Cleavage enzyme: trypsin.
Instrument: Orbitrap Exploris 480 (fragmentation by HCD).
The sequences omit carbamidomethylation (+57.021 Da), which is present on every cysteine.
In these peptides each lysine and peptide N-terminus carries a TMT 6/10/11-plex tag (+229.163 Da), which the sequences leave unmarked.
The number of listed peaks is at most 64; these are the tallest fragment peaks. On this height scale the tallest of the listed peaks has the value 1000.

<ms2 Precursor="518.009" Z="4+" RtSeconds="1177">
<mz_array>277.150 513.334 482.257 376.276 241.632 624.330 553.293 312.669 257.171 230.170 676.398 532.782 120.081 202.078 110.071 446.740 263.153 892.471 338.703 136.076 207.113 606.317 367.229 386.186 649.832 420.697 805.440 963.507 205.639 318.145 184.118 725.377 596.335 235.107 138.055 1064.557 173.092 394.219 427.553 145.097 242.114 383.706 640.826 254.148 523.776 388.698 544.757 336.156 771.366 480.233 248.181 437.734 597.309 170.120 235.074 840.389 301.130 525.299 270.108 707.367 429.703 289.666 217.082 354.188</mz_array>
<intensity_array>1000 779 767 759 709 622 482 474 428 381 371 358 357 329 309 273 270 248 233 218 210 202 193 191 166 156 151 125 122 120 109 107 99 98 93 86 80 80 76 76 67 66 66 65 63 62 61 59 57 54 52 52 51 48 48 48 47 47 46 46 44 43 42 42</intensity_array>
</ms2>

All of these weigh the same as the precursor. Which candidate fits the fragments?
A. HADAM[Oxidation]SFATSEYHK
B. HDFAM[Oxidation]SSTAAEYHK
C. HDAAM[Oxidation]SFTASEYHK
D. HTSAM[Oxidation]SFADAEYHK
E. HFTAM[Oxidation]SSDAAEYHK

Candidate C. Series b and y, matched ions: 21 for A, 10 for B, 24 for C, 8 for D and 8 for E.

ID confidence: 0.99
Ion assignments:
110.071 → immonium H
120.081 → immonium F
136.076 → immonium Y
145.097 → internal-TA-CO
173.092 → internal-TA
184.118 → b1^2
207.113 → internal-SF-CO
217.082 → internal-SE
230.170 → intact tag
235.074 → internal-M[Oxidation]S
235.107 → internal-SF
241.632 → b2^2
257.171 → y2^2
277.150 → b3^2
301.130 → internal-YH
312.669 → b4^2
318.145 → internal-SFT-H2O
336.156 → internal-SFT
338.703 → y3^2
367.229 → b1
376.276 → y1
386.186 → b5^2
394.219 → y4-H2O^2
420.697 → b6-H2O^2
429.703 → b6^2
437.734 → y5-H2O^2
446.740 → y5^2
482.257 → b2
513.334 → y2
523.776 → y7-H2O^2
525.299 → a3
532.782 → y7^2
544.757 → b8-H2O^2
553.293 → b3
596.335 → a4
597.309 → y8-H2O^2
606.317 → y8^2
624.330 → b4
640.826 → y9-H2O^2
649.832 → y9^2
676.398 → y3
707.367 → b5-CH4SO
771.366 → b5
805.440 → y4
840.389 → b6-H2O
892.471 → y5
963.507 → y6
1064.557 → y7